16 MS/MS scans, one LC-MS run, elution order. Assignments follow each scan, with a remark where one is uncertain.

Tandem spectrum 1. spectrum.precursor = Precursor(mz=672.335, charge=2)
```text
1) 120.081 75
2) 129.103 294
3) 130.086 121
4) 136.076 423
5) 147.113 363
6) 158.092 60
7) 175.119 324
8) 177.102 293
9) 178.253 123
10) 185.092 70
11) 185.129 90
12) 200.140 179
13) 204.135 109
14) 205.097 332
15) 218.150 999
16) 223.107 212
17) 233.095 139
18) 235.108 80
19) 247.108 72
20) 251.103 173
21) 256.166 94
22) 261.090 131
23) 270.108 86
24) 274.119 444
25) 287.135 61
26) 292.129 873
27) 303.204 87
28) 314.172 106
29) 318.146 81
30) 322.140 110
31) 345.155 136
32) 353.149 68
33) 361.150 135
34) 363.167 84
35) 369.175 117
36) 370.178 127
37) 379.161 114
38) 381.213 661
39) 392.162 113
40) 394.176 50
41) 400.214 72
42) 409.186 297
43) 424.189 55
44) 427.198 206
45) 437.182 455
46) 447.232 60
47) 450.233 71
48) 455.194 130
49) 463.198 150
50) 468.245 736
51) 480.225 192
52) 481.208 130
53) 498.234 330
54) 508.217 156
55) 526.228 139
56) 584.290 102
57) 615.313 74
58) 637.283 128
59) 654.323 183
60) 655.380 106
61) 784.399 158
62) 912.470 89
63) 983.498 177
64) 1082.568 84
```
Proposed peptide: EMVAQSIHNASR as its M+1 isotope, 80%
Explained peaks:
- 158.092: y1-NH3
- 175.119: y1
- 233.095: a2
- 261.090: b2
- 447.232: y4
- 584.290: y5
- 784.399: y7
- 912.470: y8
- 983.498: y9
- 1082.568: y10

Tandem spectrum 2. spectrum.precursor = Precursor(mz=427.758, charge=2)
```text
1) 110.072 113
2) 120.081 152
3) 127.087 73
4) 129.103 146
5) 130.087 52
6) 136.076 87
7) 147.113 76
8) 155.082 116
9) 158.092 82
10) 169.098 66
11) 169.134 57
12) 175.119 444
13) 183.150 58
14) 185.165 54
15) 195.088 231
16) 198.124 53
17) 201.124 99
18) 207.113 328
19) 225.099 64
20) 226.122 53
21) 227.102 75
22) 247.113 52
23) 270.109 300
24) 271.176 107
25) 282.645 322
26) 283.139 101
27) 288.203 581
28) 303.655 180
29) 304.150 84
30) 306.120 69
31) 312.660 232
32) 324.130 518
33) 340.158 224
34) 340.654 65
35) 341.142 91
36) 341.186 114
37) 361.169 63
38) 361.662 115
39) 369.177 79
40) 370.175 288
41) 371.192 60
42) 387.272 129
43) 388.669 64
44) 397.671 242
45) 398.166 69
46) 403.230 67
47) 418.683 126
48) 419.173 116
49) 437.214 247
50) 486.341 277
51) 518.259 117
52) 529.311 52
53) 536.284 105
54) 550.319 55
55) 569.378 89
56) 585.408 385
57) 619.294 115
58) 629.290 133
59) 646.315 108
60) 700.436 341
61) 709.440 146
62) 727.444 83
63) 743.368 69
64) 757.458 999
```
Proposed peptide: PGDVVVIR, 99%
PTMs: none; Molecular formula: C38H67N11O11; Backbone bonds with an ion: 7 of 7; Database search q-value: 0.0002
Explained peaks:
- 127.087: a2
- 155.082: b2
- 158.092: y1-NH3
- 175.119: y1
- 270.109: b3
- 271.176: y2-NH3
- 288.203: y2
- 369.177: b4
- 371.192: GDVV internal
- 387.272: y3
- 486.341: y4
- 585.408: y5
- 700.436: y6
- 757.458: y7

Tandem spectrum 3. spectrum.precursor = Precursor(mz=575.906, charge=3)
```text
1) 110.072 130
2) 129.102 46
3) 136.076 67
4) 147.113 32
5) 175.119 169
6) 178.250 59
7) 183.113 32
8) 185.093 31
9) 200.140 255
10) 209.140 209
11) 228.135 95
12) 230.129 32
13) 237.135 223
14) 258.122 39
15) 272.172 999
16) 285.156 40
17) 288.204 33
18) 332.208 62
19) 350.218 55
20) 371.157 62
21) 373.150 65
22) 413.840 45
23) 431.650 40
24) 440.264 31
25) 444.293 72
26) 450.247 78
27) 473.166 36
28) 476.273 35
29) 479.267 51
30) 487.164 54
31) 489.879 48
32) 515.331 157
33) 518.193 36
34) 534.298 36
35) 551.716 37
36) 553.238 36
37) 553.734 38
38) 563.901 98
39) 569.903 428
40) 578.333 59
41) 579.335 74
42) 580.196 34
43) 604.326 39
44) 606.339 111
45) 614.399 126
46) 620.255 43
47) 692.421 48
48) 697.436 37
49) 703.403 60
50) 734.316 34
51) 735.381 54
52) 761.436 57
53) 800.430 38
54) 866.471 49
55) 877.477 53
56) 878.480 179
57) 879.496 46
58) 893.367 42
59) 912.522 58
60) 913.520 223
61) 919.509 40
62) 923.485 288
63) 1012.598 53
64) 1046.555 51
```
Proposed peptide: EEVEHAEEEGVQFR, carrying a calcium ion in place of two protons (+37.947 Da) at an undetermined site, 75%
Explained peaks:
- 110.072: imm H
- 175.119: y1
- 431.650: b7++
- 450.247: y3
- 487.164: b8-H2O++
- 489.879: y12+++
- 569.903: prec-H2O+++
- 580.196: b10-H2O++
- 606.339: y5
- 620.255: y10++
- 734.316: y12++
- 735.381: y6

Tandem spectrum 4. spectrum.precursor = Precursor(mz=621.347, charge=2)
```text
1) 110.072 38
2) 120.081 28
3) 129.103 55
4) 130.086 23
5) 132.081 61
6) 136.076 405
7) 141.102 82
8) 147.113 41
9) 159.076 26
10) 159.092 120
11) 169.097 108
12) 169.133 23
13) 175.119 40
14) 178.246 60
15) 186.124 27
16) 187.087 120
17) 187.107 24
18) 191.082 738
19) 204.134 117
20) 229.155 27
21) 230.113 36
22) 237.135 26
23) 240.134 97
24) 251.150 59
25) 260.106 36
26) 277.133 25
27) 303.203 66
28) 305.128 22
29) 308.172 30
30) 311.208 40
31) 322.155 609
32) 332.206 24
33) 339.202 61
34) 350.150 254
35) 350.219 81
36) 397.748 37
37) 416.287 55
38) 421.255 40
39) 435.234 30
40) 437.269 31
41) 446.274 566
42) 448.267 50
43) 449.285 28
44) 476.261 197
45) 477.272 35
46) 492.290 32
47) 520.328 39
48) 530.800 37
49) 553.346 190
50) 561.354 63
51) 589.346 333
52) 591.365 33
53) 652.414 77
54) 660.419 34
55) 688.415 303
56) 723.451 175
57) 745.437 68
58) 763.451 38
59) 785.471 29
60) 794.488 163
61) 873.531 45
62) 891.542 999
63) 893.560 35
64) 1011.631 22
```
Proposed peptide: YWPAAVHLVGK as its M+1 isotope, 99%
PTMs: none; Molecular formula: C61H89N15O13; Backbone bonds with an ion: 9 of 10; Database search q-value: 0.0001
Explained peaks:
- 110.072: imm H
- 129.103: y1-H2O
- 130.086: y1-NH3
- 136.076: imm Y
- 141.102: PA-CO internal
- 147.113: y1
- 159.092: imm W
- 169.097: PA internal
- 186.124: y2-H2O
- 187.107: y2-NH3
- 204.134: y2
- 237.135: VH internal
- 240.134: PAA internal
- 251.150: HL internal
- 303.203: y3
- 308.172: AVH internal
- 322.155: a2
- 339.202: PAAV internal
- 350.150: b2
- 350.219: VHL internal
- 397.748: y8++
- 416.287: y4
- 421.255: AVHL internal
- 446.274: y9++
- 449.285: VHLV internal
- 476.261: PAAVH internal
- 530.800: y10-NH3++
- 553.346: y5
- 589.346: PAAVHL internal
- 652.414: y6
- 723.451: y7
- 794.488: y8
- 891.542: y9

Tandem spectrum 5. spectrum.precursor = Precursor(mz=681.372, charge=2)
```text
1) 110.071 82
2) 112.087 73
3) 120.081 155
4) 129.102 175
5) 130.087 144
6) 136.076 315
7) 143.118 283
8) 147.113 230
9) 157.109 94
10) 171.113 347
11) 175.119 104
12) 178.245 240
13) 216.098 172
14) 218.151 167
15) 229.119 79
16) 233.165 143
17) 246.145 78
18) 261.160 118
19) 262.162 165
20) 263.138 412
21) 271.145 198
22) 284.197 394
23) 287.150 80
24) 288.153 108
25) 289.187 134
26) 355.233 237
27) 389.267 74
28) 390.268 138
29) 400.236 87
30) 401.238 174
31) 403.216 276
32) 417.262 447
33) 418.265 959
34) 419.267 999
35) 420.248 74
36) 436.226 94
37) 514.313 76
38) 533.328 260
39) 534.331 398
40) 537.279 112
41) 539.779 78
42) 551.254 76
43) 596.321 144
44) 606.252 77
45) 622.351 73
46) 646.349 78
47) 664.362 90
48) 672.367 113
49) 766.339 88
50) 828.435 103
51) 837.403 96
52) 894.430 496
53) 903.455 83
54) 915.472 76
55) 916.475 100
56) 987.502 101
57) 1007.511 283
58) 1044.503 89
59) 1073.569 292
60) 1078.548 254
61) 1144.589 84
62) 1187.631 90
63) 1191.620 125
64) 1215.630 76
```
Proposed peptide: AVLAIGGGSPIDAAK and a sodium ion in place of a proton (+21.982 Da), position not fixed by the fragments, 90%
Explained peaks:
- 129.102: y1-H2O
- 130.087: y1-NH3
- 143.118: a2
- 147.113: y1
- 171.113: b2
- 218.151: y2
- 284.197: b3
- 289.187: y3
- 355.233: b4
- 539.779: y12++
- 596.321: y13++
- 672.367: prec-H2O++
- 837.403: y9
- 894.430: y10
- 1007.511: y11
- 1073.569: b12
- 1078.548: y12
- 1144.589: b13
- 1215.630: b14

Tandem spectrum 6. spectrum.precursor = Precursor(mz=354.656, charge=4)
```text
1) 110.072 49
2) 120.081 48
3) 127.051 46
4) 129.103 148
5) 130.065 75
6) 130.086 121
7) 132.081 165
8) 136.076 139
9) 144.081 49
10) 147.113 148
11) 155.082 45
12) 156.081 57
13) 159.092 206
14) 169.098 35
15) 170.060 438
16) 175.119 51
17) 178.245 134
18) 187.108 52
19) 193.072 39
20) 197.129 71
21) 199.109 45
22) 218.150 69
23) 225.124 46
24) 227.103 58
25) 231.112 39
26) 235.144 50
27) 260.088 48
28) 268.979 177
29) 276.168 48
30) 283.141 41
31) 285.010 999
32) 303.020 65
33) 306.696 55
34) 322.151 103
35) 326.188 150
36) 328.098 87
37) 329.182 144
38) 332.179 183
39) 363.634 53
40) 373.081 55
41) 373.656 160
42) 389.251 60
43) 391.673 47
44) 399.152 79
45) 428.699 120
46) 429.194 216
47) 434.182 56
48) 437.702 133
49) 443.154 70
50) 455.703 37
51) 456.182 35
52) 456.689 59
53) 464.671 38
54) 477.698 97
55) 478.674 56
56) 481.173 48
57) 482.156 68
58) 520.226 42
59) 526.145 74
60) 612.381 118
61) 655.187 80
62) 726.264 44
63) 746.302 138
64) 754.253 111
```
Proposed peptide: SGDVEEVMAIEAK and a calcium ion in place of two protons (+37.947 Da), position not fixed by the fragments, 40%
Explained peaks:
- 127.051: b2-H2O
- 129.103: y1-H2O
- 130.086: y1-NH3
- 147.113: y1
- 218.150: y2
- 260.088: b3
- 329.182: y3-H2O
- 520.226: y9-H2O++
- 526.145: b5
- 655.187: b6
- 726.264: a7
- 754.253: b7

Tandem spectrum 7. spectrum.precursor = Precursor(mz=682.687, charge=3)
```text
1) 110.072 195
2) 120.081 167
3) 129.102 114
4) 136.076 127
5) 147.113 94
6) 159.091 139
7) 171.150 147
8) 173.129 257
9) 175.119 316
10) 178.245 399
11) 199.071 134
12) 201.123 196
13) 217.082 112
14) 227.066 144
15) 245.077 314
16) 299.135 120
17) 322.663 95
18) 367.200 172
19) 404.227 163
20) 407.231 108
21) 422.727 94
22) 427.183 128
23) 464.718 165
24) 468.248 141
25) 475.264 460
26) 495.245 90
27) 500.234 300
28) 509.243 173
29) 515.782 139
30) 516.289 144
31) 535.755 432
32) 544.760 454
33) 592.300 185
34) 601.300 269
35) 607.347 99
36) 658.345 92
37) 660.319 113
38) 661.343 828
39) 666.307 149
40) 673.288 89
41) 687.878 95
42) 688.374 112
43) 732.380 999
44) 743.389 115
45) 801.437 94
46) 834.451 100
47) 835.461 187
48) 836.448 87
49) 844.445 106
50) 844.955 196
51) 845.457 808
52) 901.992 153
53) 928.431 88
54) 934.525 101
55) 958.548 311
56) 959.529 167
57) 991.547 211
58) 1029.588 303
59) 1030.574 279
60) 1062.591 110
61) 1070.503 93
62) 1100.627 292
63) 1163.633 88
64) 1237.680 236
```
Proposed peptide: EDLSVQHHAALLAWATQR, 99%
PTMs: none; Molecular formula: C90H140N28O27; Backbone bonds with an ion: 14 of 17; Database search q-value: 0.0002
Explained peaks:
- 110.072: imm H
- 159.091: imm W
- 173.129: LS-CO internal
- 175.119: y1
- 201.123: LS internal
- 217.082: a2
- 227.066: b2-H2O
- 245.077: b2
- 322.663: y5-NH3++
- 404.227: y3
- 427.183: b4-H2O
- 464.718: b8-H2O++
- 475.264: y4
- 500.234: b9-H2O++
- 509.243: b9++
- 535.755: b10-H2O++
- 544.760: b10++
- 592.300: b11-H2O++
- 601.300: b11++
- 661.343: y5
- 687.878: y12++
- 688.374: y12++ isotope
- 732.380: y6
- 743.389: y13-NH3++
- 801.437: y14++
- 836.448: y15-NH3++
- 844.955: y15++
- 845.457: y7
- 928.431: b8-H2O
- 958.548: y8
- 1029.588: y9
- 1070.503: b10-H2O
- 1100.627: y10
- 1237.680: y11

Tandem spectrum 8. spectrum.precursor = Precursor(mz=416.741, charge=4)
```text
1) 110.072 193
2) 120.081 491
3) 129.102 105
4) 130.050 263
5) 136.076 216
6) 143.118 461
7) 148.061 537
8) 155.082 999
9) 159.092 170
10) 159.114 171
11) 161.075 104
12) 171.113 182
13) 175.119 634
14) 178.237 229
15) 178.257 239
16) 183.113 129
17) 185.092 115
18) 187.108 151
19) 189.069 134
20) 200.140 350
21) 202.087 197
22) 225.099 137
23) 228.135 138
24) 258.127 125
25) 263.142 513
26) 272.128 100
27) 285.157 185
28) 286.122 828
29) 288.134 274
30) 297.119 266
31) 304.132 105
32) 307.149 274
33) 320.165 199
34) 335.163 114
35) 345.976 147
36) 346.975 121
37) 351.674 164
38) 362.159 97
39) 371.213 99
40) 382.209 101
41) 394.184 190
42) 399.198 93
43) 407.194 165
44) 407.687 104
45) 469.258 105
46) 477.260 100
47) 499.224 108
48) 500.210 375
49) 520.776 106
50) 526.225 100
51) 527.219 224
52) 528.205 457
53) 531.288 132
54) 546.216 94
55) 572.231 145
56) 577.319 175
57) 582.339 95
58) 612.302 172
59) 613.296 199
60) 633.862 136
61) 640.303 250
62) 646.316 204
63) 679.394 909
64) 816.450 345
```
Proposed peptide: AVNLIISHHPLFFR, 99%
PTMs: none; Molecular formula: C80H122N22O17; Backbone bonds with an ion: 11 of 13; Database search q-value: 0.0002
Explained peaks:
- 110.072: imm H
- 120.081: imm F
- 143.118: a2
- 171.113: b2
- 175.119: y1
- 285.157: b3
- 362.159: SHH internal
- 469.258: y3
- 477.260: y7++
- 520.776: y8++
- 577.319: y9++
- 582.339: y4
- 633.862: y10++
- 679.394: y5
- 816.450: y6

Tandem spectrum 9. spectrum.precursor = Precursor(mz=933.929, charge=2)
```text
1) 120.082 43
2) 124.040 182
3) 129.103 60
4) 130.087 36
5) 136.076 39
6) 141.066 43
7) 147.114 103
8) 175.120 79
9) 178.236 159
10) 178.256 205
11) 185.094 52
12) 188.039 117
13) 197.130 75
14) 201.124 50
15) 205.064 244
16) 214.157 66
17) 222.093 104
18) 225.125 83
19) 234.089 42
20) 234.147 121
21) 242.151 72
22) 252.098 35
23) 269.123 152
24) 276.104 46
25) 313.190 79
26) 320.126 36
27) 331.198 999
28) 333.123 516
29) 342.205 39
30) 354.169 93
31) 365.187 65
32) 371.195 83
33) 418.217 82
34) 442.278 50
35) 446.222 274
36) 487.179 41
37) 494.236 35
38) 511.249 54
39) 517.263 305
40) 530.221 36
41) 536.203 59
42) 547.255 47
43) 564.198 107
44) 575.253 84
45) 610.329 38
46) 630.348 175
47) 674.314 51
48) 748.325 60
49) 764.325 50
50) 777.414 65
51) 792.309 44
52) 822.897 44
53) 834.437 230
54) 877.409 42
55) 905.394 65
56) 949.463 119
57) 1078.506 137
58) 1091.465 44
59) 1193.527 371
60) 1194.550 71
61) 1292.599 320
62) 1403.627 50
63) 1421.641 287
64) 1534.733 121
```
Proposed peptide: GM(ox)QLEVDEDGFIADPSK, 99%
PTMs: oxidation on M2; Molecular formula: C79H123N19O31S; Backbone bonds with an ion: 14 of 16; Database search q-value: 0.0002
Explained peaks:
- 120.082: imm F
- 129.103: y1-H2O
- 130.087: y1-NH3
- 141.066: b2-CH4SO
- 147.114: y1
- 185.094: PS internal
- 205.064: b2
- 214.157: QL-CO internal
- 234.147: y2
- 242.151: QL internal
- 269.123: b3-CH4SO
- 276.104: M(ox)Q internal
- 313.190: y3-H2O
- 320.126: DGF internal
- 331.198: y3
- 333.123: b3
- 342.205: LEV internal
- 371.195: QLE internal
- 446.222: y4
- 511.249: b5-CH4SO
- 517.263: y5
- 547.255: a5
- 575.253: b5
- 630.348: y6
- 674.314: b6
- 777.414: y7
- 822.897: y15-H2O++
- 834.437: y8
- 949.463: y9
- 1078.506: y10
- 1193.527: y11
- 1292.599: y12
- 1403.627: b13-H2O
- 1421.641: b13
- 1534.733: y14

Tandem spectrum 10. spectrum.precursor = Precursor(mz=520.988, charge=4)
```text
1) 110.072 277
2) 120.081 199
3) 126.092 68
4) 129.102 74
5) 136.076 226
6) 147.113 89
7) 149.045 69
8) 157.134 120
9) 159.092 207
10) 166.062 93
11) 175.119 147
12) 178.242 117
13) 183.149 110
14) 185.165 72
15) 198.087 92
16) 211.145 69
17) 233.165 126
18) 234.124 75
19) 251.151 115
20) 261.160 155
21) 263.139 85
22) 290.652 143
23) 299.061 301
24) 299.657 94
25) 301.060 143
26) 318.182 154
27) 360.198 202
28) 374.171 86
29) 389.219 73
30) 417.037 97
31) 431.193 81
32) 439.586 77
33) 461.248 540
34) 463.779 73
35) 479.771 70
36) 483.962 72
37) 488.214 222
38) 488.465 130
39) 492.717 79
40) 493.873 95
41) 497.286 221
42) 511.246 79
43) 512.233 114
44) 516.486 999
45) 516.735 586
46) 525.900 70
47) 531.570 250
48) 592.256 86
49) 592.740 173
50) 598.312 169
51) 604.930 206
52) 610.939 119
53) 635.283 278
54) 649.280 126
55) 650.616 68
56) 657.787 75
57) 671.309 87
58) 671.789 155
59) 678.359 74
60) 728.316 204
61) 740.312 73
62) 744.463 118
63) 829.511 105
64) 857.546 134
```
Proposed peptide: IHDFINYGEGLWHTGQR with a calcium ion in place of two protons (+37.947 Da); the site is not settled, 90%
Explained peaks:
- 110.072: imm H
- 120.081: imm F
- 136.076: imm Y
- 159.092: imm W
- 175.119: y1
- 233.165: FI-CO internal
- 251.151: b2
- 261.160: FI internal
- 290.652: y5-H2O++
- 299.657: y5++
- 360.198: y3
- 461.248: y4
- 492.717: y16++++
- 516.486: prec-H2O++++
- 516.735: prec-NH3++++
- 592.740: b10++
- 598.312: y5
- 610.939: y15+++
- 649.280: b11++
- 728.316: y12++

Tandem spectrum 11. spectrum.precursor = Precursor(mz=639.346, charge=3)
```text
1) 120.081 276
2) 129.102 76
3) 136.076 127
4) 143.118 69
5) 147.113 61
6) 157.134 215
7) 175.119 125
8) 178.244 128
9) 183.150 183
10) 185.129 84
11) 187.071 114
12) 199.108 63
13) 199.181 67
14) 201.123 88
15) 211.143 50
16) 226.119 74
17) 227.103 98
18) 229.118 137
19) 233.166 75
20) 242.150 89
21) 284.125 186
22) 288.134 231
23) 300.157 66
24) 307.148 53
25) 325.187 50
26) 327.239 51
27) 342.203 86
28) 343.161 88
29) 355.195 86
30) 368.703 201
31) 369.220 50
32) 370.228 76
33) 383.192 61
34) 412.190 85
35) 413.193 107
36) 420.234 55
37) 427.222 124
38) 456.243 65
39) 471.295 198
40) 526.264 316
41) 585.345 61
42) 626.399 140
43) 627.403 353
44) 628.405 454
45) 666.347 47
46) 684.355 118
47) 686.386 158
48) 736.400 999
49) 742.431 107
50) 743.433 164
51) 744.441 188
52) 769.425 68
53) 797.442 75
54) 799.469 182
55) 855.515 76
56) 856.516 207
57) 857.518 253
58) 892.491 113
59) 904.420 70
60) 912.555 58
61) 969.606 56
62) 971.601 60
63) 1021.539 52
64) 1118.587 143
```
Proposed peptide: VELINDLPEGVPISTYR as its M+1 isotope, 99%
PTMs: none; Molecular formula: C86H139N21O28; Backbone bonds with an ion: 9 of 16; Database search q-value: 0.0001
Explained peaks:
- 136.076: imm Y
- 175.119: y1
- 201.123: a2
- 229.118: b2
- 284.125: PEG internal
- 342.203: b3
- 343.161: IND internal
- 368.703: y6++
- 383.192: PEGV internal
- 456.243: LIND internal
- 526.264: y4
- 666.347: b6-H2O
- 684.355: b6
- 736.400: y6
- 797.442: b7
- 892.491: y8
- 1021.539: y9
- 1118.587: y10

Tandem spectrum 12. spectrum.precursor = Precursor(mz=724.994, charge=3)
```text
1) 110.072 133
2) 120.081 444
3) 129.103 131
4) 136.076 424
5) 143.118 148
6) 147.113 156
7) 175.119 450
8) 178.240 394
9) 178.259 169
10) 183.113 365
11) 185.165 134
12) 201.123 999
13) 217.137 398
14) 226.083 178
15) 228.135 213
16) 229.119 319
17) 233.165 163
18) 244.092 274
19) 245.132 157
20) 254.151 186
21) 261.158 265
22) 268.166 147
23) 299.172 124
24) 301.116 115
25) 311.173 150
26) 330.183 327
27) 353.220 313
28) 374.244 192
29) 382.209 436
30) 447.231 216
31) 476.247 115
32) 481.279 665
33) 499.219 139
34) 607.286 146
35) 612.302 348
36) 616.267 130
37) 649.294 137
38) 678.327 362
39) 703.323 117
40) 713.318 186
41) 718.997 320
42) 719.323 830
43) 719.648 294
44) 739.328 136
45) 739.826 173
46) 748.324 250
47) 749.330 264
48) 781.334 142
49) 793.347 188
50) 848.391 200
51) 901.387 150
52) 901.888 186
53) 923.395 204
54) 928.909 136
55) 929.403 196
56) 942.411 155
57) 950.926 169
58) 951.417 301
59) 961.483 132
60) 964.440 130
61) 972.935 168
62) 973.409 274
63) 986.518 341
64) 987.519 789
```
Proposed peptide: EVVDEIITVTNEDAMETAR and a calcium ion in place of two protons (+37.947 Da), position not fixed by the fragments, 40%
Explained peaks:
- 175.119: y1
- 201.123: a2
- 229.119: b2
- 476.247: y4
- 607.286: y5
- 678.327: y6
- 719.323: prec-NH3+++
- 793.347: y7
- 923.395: y16++
- 972.935: y17++

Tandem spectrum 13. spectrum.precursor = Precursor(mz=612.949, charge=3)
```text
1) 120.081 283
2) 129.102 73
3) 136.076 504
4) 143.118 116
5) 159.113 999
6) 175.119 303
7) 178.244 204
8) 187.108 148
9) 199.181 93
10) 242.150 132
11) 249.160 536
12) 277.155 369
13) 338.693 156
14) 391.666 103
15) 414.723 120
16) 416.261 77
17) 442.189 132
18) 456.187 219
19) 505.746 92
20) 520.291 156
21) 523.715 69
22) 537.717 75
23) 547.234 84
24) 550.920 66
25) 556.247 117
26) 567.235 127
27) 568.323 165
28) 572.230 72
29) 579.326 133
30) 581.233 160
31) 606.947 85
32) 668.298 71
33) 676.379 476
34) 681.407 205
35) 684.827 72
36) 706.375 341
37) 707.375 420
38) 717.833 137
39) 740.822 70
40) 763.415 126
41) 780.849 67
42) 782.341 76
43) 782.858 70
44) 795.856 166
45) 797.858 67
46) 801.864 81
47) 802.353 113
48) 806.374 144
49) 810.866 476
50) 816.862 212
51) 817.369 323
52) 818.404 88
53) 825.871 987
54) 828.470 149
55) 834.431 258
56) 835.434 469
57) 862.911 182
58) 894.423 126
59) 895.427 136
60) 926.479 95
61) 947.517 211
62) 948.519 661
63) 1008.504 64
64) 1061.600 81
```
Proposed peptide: SVSEVLEEYSPYLQR with a calcium ion in place of two protons (+37.947 Da) (unlocalised), 90%
Explained peaks:
- 136.076: imm Y
- 159.113: a2
- 175.119: y1
- 187.108: b2
- 338.693: y5++
- 416.261: y3
- 550.920: y13+++
- 579.326: y4
- 606.947: prec-H2O+++
- 668.298: y10++
- 676.379: y5
- 717.833: y11++
- 763.415: y6
- 816.862: y13-H2O++
- 817.369: y13-H2O++ isotope
- 825.871: y13++
- 926.479: y7

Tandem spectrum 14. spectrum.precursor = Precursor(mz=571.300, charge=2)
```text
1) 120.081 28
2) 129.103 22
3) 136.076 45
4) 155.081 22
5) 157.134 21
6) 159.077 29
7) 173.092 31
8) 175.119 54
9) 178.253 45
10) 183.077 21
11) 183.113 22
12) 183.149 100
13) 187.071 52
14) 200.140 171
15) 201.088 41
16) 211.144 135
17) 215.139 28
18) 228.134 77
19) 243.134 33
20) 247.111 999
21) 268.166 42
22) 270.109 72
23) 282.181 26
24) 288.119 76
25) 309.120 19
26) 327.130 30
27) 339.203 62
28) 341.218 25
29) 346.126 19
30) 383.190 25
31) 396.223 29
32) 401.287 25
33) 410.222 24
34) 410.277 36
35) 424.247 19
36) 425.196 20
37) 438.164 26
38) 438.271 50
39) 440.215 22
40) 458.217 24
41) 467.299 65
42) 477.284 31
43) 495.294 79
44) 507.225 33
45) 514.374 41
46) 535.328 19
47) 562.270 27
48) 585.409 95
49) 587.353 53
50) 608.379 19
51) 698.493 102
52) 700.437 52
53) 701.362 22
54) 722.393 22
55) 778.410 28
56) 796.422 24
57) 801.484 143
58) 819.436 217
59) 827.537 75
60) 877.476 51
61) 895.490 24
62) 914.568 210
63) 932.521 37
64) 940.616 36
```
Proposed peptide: GETLGPLAGVPM, 85%
PTMs: none; Molecular formula: C50H84N12O16S; Backbone bonds with an ion: 4 of 11; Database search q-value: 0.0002
Explained peaks:
- 159.077: a2
- 187.071: b2
- 228.134: AGV internal
- 247.111: y2
- 268.166: LGP internal
- 270.109: b3-H2O
- 282.181: PLA internal
- 288.119: b3
- 339.203: GPLA internal
- 341.218: LAGV internal
- 383.190: b4-H2O
- 438.271: PLAGV internal
- 440.215: b5-H2O
- 535.328: PLAGVP internal
- 778.410: b9-H2O
- 796.422: b9
- 877.476: b10-H2O
- 895.490: b10

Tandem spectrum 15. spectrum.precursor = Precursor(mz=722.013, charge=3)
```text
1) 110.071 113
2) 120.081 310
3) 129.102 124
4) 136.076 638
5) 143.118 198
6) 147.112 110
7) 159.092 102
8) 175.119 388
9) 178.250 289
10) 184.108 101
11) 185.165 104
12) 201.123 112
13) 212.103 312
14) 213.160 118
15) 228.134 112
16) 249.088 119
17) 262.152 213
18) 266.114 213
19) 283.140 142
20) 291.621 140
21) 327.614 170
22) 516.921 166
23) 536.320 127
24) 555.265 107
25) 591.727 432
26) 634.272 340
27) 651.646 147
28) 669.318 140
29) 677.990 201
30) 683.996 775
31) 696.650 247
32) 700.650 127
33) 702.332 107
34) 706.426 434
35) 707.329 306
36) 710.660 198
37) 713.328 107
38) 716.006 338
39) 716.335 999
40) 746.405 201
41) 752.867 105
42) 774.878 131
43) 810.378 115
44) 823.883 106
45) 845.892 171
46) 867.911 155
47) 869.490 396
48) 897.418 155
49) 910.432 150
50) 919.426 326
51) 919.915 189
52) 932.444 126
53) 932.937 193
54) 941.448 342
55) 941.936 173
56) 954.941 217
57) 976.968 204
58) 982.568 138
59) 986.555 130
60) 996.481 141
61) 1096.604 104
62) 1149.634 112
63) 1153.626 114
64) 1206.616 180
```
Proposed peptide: NPAFADQQTGNLYGITIFR with a potassium ion in place of a proton (+37.956 Da) (unlocalised), 90%
Explained peaks:
- 120.081: imm F
- 136.076: imm Y
- 175.119: y1
- 184.108: a2
- 212.103: b2
- 228.134: NL internal
- 266.114: b3-NH3
- 283.140: b3
- 536.320: y4
- 651.646: y17+++
- 683.996: y18+++
- 706.426: y6
- 716.006: prec-H2O+++
- 716.335: prec-NH3+++
- 823.883: y14-NH3++
- 867.911: y15++
- 869.490: y7
- 932.444: y16-H2O++
- 932.937: y16-NH3++
- 941.448: y16++
- 976.968: y17++
- 982.568: y8
- 1096.604: y9
- 1153.626: y10

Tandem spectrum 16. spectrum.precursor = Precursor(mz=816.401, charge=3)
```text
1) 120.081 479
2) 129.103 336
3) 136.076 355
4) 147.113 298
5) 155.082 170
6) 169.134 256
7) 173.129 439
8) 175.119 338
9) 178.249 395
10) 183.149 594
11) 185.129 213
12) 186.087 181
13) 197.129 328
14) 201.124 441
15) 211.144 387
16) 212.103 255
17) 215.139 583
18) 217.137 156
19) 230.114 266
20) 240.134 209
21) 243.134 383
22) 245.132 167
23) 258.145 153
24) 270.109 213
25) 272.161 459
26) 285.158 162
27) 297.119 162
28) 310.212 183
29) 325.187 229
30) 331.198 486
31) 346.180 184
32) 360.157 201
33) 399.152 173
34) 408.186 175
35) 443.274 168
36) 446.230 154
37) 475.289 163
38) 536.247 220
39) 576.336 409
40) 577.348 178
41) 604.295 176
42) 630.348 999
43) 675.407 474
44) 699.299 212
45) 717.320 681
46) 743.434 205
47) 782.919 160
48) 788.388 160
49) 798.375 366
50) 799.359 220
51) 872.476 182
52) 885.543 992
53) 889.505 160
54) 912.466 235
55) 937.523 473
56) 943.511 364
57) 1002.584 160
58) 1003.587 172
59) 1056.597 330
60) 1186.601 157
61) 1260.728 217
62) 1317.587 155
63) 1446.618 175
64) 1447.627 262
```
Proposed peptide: PTVNLAGMQLEVDEDGFIADPSK as its M+1 isotope, 60%
Explained peaks:
- 120.081: imm F
- 129.103: y1-H2O
- 147.113: y1
- 331.198: y3
- 446.230: y4
- 630.348: y6
- 912.466: b9

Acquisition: Source species: Moorella thermoacetica ATCC 39073. The sample: strain: ATCC 39073. Proteolysis: trypsin. Run on Orbitrap Fusion Lumos, fragmented with HCD.